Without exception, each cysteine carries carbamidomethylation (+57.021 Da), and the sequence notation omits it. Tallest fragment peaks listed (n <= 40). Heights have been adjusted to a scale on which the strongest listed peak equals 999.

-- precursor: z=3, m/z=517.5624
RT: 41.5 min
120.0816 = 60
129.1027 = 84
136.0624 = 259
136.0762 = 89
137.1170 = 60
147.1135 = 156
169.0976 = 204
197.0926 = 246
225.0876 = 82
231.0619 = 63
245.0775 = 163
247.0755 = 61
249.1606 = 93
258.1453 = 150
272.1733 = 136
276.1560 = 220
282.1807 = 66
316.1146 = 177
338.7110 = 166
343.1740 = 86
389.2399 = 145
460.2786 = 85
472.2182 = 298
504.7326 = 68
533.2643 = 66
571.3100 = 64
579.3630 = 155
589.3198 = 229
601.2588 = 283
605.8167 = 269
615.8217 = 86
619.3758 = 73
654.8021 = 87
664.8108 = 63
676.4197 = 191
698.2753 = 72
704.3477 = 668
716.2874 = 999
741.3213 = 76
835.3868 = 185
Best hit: DRAEEDMDEAIEK
Reliability: 99%
Modifications: none
Chemical formula: C61H99N17O28S
Precursor mass error: +5.6 ppm
Species: Homo sapiens
Precursor neutral mass: 1549.665 Da
What each peak is: 147.11 (y1+), 276.16 (y2+), 389.24 (y3+), 460.28 (y4+), 589.32 (y5+), 704.35 (y6+), 835.39 (y7+), 343.17 (b3+), 472.22 (b4+), 601.26 (b5+), 716.29 (b6+), 129.10 (y1-H2O+), 258.15 (y2-H2O+), 571.31 (y5-H2O+), 698.28 (b6-H2O+), 245.08 (internal ED), 247.08 (internal DM), 316.11 (internal DEA)

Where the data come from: Sample: Homo sapiens. Experimental condition: strain: A549; material: cells; treatment: TNF-alpha; extract: TiO2 phosphopeptide enrichment. Fragmentation was carried out by HCD.